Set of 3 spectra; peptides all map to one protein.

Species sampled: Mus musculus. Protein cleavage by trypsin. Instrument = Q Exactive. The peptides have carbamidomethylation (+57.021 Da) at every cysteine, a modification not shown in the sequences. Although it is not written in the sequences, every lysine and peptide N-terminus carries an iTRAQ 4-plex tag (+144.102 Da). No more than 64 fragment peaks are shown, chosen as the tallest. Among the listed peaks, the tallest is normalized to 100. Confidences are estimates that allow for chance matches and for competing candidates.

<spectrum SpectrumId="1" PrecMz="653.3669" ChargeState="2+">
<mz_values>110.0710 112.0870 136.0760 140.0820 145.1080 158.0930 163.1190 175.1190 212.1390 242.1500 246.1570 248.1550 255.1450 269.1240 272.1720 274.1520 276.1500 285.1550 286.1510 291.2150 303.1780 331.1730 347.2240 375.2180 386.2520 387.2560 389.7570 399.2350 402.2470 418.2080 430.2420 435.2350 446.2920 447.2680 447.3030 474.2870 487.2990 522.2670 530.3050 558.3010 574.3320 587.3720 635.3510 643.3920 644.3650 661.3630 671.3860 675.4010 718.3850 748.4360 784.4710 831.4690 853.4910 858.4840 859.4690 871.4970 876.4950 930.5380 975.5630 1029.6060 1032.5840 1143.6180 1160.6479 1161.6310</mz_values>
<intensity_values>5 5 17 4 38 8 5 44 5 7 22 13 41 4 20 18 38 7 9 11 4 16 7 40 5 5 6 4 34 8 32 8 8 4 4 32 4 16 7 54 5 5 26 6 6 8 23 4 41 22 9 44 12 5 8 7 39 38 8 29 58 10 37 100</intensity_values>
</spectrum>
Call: EGVQILSYPR
Chance of being right: 0.99
Runners-up: none
Fragment annotation: y1 +R 175.1190, y2 +P 272.1720, y3 +Y 435.2350, y4 +S 522.2670, y5 +L 635.3510, y6 +I 748.4360, y7 +Q 876.4950, y8 +V 975.5630, y9 +G 1032.5840, b1 +E 274.1520, b2 +G 331.1730, b3 +V 430.2420, b4 +Q 558.3010, b5 +I 671.3860, b6 +L 784.4710, b7 +S 871.4970, y1-NH3 158.0930, y2-NH3 255.1450, y3-NH3 418.2080, y7-H2O 858.4840, y7-NH3 859.4690, b7-H2O 853.4910, a1 246.1570, a2 303.1780, a3 402.2470, a4 530.3050, a5 643.3920, p-H2O(2+) 644.3650, int(QI) 242.1500, int(GVQ) 285.1550, R-NH3 immonium 112.0870, Y immonium 136.0760, intact tag 145.1080

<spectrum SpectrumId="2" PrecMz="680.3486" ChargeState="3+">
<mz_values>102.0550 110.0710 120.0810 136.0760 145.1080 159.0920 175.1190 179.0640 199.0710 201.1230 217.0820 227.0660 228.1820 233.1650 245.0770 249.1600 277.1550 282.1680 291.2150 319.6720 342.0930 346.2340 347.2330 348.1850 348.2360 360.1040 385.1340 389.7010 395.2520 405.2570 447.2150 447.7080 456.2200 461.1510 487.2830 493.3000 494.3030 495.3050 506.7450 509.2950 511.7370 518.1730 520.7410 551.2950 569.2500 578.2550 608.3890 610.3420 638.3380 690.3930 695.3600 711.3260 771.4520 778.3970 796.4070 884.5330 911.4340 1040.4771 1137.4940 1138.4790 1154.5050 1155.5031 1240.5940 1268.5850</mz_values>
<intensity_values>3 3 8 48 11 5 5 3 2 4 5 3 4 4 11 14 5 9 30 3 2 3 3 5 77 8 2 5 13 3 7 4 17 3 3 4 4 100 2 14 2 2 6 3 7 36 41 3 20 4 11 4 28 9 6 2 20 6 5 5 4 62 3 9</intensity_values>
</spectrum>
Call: HLNEGTDEDIYLFGK
Chance of being right: 0.99
Runners-up: none
Fragment annotation: y1 +K 291.2150, y2 +G 348.2360, y3 +F 495.3050, y4 +L 608.3890, y5 +Y 771.4520, y6 +I 884.5330, b1 +H 282.1680, b2 +L 395.2520, b3 +N 509.2950, b4 +E 638.3380, b4(2+) 319.6720, b5 +G 695.3600, b5(2+) 348.1850, b6 +T 796.4070, b7 +D 911.4340, b7(2+) 456.2200, b8 +E 1040.4771, b8(2+) 520.7410, b9 +D 1155.5031, b9(2+) 578.2550, b10 +I 1268.5850, b6-H2O 778.3970, b6-H2O(2+) 389.7010, b7-H2O(2+) 447.2150, b7-NH3(2+) 447.7080, b8-H2O(2+) 511.7370, b9-H2O 1137.4940, b9-NH3 1138.4790, b9-H2O(2+) 569.2500, a4 610.3420, a10 1240.5940, int(TD-H2O) 199.0710, int(TD) 217.0820, int(DE-H2O) 227.0660, int(DE) 245.0770, int(IY-CO) 249.1600, int(IY) 277.1550, int(DED-H2O) 342.0930, int(DED) 360.1040, int(TDED) 461.1510, E immonium 102.0550, H immonium 110.0710, F immonium 120.0810, Y immonium 136.0760, intact tag 145.1080

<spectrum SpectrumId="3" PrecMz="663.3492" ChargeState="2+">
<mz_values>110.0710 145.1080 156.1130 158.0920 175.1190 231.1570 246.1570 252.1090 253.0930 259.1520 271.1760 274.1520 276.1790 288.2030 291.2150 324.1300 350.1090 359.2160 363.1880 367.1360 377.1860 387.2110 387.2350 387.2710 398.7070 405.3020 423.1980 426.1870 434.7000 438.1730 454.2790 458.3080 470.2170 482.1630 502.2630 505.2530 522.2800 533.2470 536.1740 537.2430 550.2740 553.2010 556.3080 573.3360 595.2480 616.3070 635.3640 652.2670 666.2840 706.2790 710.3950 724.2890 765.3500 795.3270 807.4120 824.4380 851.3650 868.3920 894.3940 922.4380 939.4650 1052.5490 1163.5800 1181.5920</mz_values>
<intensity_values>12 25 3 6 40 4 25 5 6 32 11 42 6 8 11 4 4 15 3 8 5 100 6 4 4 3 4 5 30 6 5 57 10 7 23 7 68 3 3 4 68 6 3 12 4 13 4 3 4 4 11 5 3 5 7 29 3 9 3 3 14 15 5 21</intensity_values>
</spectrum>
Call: EIDNHDAVLR
Chance of being right: 0.99
Runners-up: none
Fragment annotation: y1 +R 175.1190, y2 +L 288.2030, y3 +V 387.2710, y4 +A 458.3080, y5 +D 573.3360, y6 +H 710.3950, y7 +N 824.4380, y8 +D 939.4650, y9 +I 1052.5490, b1 +E 274.1520, b2 +I 387.2350, b3 +D 502.2630, b4 +N 616.3070, b5(2+) +H 377.1860, b6 +D 868.3920, b6(2+) 434.7000, b7(2+) +A 470.2170, y1-NH3 158.0920, y2-NH3 271.1760, y5-NH3 556.3080, y7-NH3 807.4120, y8-NH3 922.4380, b6-NH3 851.3650, b6-NH3(2+) 426.1870, a1 246.1570, int(NH) 252.1090, int(HD) 253.0930, int(HDA) 324.1300, int(DNH) 367.1360, int(HDAV) 423.1980, int(NHDA) 438.1730, int(DNHD) 482.1630, H immonium 110.0710, intact tag 145.1080

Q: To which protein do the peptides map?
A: Beta-galactoside alpha-2,6-sialyltransferase 1 (St6gal1, Q64685).

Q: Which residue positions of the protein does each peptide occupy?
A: EGVQILSYPR (70-79), EIDNHDAVLR (198-207), HLNEGTDEDIYLFGK (378-392).

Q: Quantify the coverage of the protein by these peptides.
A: 35 of 403 residues; coverage 9%.